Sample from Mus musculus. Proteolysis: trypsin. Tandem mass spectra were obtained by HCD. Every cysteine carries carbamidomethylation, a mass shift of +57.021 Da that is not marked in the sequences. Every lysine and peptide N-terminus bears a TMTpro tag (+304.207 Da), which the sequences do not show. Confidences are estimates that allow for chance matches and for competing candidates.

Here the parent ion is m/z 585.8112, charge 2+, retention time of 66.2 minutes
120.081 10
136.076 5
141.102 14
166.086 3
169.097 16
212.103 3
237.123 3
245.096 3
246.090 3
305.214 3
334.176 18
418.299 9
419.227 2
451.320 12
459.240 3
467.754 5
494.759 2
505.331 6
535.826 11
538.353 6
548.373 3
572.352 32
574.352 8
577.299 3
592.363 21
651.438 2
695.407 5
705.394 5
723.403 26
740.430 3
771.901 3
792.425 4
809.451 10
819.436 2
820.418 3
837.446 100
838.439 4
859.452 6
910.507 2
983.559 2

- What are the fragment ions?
  y1 +F 166.086
y2 +A 237.123
y3 +P 334.176
b1 +L 418.299
b2 +S 505.331
b3 +S 592.363
b4 +M 723.403
b5 +N 837.446
b3-H2O 574.352
b4-H2O 705.394
b5-H2O 819.436
b5-NH3 820.418
a4 695.407
a5 809.451
precursor-NH3++ 577.299
internal-PA-CO 141.102
internal-PA 169.097
internal-NP 212.103
internal-MN 246.090
F immonium 120.081
cleaved tag 305.214

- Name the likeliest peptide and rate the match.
  LSSMNPAF (high, 99%)

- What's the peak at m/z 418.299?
  The ion b1 gives the peak at m/z 418.299; it corresponds to the first residue (L), charge 1+.

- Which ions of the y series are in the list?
  y1, y2 and y3.

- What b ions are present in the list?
  b1, b2, b3, b4 and b5.